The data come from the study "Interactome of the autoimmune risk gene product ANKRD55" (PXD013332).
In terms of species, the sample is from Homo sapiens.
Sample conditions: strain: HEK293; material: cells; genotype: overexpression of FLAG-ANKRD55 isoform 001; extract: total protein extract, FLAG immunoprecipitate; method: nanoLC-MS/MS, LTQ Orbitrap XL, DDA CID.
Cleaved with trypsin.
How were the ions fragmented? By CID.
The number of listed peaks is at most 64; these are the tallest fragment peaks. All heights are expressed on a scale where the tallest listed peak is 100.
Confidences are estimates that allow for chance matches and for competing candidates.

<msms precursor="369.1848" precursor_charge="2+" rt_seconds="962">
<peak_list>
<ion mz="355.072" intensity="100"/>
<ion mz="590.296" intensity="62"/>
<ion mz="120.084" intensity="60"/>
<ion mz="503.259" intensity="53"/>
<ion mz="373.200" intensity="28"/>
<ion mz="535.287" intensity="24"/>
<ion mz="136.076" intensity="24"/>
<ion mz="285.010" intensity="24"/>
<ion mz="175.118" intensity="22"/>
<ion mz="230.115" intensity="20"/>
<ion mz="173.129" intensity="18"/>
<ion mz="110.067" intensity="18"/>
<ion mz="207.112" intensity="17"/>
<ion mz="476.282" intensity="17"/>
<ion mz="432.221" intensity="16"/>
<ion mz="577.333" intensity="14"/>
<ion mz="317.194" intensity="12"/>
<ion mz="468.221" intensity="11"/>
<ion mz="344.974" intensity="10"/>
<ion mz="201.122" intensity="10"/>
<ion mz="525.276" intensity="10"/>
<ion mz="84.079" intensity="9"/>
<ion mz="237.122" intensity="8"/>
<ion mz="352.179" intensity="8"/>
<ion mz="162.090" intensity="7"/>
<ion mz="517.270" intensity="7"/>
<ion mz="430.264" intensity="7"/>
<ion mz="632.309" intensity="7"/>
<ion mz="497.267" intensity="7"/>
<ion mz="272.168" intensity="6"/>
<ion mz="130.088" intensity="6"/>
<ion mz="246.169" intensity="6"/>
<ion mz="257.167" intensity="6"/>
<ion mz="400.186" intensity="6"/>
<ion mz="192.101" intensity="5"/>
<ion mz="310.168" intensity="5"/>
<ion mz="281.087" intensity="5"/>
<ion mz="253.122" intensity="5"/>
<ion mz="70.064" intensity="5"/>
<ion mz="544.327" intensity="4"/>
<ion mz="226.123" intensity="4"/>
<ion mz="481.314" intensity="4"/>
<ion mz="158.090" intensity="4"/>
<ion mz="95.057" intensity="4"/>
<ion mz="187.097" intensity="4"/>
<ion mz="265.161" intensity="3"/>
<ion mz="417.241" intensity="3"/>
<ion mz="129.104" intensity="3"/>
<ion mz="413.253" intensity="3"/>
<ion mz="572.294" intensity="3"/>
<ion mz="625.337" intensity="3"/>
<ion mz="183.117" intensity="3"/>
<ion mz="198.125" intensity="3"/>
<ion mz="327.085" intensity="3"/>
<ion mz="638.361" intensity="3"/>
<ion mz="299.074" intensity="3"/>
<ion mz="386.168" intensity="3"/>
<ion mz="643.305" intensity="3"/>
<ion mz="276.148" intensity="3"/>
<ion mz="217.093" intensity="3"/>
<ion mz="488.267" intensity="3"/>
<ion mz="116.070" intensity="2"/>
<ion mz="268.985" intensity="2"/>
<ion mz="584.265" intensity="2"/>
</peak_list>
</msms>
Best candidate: FSADAAR
Conf.: 0.98
Mods: none
Elemental formula: C31H48N10O11
Monoisotopic mass: 736.3504 Da
Backbone bonds with an ion: 5 of 6
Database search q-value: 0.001
Organism: Homo sapiens
Observed mass: 736.355 Da
Residues the ladder does not order: none
Assigned peaks:
158.09 → y1-NH3+
175.12 → y1+
207.11 → a2+
217.09 → b2-H2O+
317.19 → y3+
432.22 → y4+
503.26 → y5+
590.30 → y6+